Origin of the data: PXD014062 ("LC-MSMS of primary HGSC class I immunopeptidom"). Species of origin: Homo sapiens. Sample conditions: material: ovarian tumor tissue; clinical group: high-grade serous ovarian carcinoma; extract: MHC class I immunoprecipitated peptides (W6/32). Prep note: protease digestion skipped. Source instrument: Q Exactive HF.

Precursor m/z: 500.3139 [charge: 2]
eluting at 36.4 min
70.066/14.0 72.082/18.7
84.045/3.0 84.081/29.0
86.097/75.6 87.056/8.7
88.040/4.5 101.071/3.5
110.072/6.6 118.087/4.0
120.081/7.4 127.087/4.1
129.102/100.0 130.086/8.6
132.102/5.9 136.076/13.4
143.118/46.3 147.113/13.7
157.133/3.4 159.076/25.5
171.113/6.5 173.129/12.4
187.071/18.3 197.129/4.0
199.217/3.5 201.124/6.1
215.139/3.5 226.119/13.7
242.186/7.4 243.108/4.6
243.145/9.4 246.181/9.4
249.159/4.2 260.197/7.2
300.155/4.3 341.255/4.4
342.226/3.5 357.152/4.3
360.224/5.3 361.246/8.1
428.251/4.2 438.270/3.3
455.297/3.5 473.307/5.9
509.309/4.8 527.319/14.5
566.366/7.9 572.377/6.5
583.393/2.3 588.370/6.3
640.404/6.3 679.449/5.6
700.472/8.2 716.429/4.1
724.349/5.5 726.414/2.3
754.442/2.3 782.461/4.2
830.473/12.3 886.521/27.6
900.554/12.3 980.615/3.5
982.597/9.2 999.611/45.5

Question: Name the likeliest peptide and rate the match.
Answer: DALKVINKV [very strong, 99%]

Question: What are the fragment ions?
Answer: y1+ (118.087) | y2+ (246.181) | y3+ (360.224) | y4+ (473.307) | y5+ (572.377) | y6+ (700.472) | b2+ (187.071) | b3+ (300.155) | b4+ (428.251) | b5+ (527.319) | b6+ (640.404) | b7+ (754.442) | y4-H2O+ (455.297) | y6-NH3++ (342.226) | b5-H2O+ (509.309) | a1+ (88.040) | a2+ (159.076) | internal-LKV (341.255) | immonium V (72.082) | immonium K-NH3 (84.081) | immonium L/I (86.097) | immonium N (87.056)

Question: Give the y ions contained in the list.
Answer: y1, y2, y3, y4, y5 and y6.